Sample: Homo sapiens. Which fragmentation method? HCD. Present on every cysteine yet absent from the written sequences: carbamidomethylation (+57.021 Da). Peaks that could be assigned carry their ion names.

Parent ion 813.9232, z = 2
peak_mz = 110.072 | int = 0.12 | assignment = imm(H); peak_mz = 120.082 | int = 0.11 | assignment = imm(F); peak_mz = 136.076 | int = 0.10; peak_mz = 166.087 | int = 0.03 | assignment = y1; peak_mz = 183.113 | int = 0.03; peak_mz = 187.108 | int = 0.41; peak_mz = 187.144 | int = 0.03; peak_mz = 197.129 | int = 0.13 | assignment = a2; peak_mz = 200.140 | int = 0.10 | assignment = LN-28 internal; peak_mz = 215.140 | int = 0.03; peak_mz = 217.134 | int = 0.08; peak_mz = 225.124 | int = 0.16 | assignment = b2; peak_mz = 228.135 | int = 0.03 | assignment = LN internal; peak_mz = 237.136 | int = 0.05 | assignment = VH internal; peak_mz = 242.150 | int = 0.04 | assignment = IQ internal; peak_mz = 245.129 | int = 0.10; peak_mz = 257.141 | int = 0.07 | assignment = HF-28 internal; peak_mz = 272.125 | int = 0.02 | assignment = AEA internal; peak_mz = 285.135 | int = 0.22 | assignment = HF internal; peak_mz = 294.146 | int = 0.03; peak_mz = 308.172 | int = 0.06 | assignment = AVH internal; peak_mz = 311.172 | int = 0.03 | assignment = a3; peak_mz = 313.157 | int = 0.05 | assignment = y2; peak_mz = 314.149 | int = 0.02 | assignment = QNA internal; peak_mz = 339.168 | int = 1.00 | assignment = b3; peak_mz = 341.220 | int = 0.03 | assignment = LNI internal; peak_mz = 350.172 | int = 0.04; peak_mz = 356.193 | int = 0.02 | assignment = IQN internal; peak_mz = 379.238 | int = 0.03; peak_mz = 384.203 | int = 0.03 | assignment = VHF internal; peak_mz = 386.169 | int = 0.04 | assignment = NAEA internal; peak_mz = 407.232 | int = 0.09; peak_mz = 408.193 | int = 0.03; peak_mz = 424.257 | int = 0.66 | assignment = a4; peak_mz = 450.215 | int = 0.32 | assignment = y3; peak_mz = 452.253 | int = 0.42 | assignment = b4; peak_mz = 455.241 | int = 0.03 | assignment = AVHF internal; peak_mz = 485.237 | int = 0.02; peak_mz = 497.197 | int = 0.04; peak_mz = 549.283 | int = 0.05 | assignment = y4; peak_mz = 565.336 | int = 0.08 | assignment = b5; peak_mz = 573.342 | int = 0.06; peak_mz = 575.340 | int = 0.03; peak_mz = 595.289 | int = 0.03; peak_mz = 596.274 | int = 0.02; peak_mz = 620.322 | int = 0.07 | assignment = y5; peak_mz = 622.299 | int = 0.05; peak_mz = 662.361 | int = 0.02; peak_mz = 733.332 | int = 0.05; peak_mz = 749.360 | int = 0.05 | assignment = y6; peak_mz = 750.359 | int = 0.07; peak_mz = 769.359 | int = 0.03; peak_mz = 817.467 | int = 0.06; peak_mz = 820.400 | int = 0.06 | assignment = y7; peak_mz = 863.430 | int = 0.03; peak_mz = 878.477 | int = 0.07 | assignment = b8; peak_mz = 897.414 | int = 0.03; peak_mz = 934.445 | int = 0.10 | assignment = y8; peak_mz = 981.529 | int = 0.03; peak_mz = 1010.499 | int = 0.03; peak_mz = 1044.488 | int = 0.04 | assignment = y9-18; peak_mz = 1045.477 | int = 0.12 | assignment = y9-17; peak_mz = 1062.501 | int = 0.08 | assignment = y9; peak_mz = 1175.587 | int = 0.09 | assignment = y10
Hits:
- (-17.03)-QLNIIQNAEAVHFF | 99%
Chemical formula: C76H111N19O21
Theoretical neutral mass: 1625.8202 Da
Error: +7.2 ppm
Protein match: 4-aminobutyrate aminotransferase, mitochondrial (ABAT, P80404)
Measured neutral mass: 1625.832 Da
Order not fixed by the main ion series: Q1-L2